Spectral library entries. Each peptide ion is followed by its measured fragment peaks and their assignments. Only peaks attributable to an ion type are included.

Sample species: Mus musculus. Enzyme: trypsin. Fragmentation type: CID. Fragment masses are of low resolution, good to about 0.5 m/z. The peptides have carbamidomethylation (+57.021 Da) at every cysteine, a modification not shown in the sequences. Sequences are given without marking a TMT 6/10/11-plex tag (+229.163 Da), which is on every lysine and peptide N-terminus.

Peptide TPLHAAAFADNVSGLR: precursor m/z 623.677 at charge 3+
productMz=339.68; rel=27; id=b4++
productMz=345.14; rel=12; id=y3+
productMz=375.03; rel=46; id=b5++
productMz=410.78; rel=71; id=b6++
productMz=432.15; rel=14; id=y4+
productMz=446.25; rel=100; id=b7++
productMz=519.72; rel=37; id=b8++
productMz=531.13; rel=5; id=y5+
productMz=541.20; rel=19; id=b3+
productMz=555.25; rel=39; id=b9++
productMz=612.78; rel=28; id=b10++
productMz=617.62; rel=54; id=p-H2O+++
productMz=645.17; rel=13; id=y6+
productMz=669.78; rel=11; id=b11++
productMz=719.36; rel=30; id=b12++
productMz=760.14; rel=26; id=y7+
productMz=761.16; rel=6; id=y7+ isotope
productMz=762.87; rel=19; id=b13++
productMz=831.21; rel=30; id=y8+
productMz=832.15; rel=10; id=y8+ isotope
productMz=978.32; rel=40; id=y9+
productMz=979.36; rel=11; id=y9+ isotope
productMz=1120.32; rel=9; id=y11+
Match probability: 99%